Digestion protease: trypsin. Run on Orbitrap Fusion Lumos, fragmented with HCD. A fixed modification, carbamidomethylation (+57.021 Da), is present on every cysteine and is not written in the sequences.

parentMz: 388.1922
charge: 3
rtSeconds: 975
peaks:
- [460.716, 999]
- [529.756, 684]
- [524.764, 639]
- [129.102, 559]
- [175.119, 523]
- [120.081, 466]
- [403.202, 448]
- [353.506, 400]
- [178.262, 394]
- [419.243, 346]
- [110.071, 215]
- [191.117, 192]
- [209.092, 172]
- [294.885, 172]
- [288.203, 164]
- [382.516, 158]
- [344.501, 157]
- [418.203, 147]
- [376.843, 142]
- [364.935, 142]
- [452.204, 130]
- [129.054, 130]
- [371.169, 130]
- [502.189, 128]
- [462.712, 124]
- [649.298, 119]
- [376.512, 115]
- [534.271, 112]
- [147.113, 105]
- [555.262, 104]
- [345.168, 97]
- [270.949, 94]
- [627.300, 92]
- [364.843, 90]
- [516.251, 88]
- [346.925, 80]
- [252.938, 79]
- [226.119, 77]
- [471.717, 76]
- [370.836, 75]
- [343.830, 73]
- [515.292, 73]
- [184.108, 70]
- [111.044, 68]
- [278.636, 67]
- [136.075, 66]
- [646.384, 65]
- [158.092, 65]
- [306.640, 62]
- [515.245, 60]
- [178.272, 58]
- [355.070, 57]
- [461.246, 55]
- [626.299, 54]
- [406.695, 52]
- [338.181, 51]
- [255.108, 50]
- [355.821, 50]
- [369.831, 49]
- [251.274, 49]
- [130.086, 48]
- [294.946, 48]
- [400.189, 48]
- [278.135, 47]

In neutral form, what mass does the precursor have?
The calculation (m/z − 1.00728) × 3 returns 1161.555 Da.

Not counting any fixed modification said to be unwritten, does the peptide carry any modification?
No modifications to list.

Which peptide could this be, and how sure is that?
- NKDRDDMIR 0.99

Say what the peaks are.
158.092 y1-NH3 | 175.119 y1 | 226.119 b2-NH3 | 288.203 y2 | 306.640 b5-NH3++ | 382.516 parent-NH3+++ | 403.202 y6++ | 419.243 y3 | 452.204 y7-NH3++ | 460.716 y7++ | 502.189 int. DRDD | 524.764 y8++ | 534.271 y4 | 649.298 y5